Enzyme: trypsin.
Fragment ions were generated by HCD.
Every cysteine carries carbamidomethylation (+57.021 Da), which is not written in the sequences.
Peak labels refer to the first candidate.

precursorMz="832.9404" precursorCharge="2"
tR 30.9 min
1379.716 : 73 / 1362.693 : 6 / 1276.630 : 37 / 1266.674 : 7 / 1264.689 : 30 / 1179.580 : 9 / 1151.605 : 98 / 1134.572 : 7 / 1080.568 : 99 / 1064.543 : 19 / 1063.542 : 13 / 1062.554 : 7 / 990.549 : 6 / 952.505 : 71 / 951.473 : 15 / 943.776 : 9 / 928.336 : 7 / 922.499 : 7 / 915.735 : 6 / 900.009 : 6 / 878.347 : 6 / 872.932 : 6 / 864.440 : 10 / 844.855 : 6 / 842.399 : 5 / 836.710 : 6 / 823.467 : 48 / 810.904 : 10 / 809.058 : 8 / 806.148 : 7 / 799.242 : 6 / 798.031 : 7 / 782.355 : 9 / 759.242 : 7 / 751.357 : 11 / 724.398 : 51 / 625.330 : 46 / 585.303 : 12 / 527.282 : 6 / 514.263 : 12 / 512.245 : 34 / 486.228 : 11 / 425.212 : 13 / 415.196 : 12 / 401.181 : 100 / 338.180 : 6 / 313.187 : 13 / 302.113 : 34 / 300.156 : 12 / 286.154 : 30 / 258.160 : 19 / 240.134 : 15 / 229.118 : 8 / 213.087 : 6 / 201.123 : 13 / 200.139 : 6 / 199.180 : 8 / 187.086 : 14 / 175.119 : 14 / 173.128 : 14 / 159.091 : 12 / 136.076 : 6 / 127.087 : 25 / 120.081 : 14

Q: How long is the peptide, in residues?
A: A total of 14 residues.

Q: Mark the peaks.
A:
mz,ion
401.18,b3
1080.57,y9
1151.61,y10
1379.72,y12
952.51,y8
724.40,y6
823.47,y7
625.33,y5
302.11,WD internal
512.25,y4
1264.69,y11
286.15,b2
258.16,a2
175.12,y1
173.13,LS-CO internal
425.21,y3
201.12,LS internal
1063.54,y9-NH3
313.19,LAQ internal
300.16,DLA internal
415.20,WDL internal
585.30,b5
514.26,b4
159.09,imm W
229.12,DL internal
1134.57,y10-NH3
1062.55,y9-H2O
338.18,y2
136.08,imm Y
1362.69,y12-NH3
842.40,b7

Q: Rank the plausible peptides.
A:
1. VWDLAQQ[Deamidated]VVLSSYR (firm)

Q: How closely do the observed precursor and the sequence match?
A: Referenced to the computed m/z of 832.9358, the error is +5.6 ppm.

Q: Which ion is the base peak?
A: The signal at m/z 401.181 corresponds to b3, namely the first 3 residues (VWD), charge 1+.

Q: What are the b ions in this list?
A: b2, b3, b4, b5 and b7.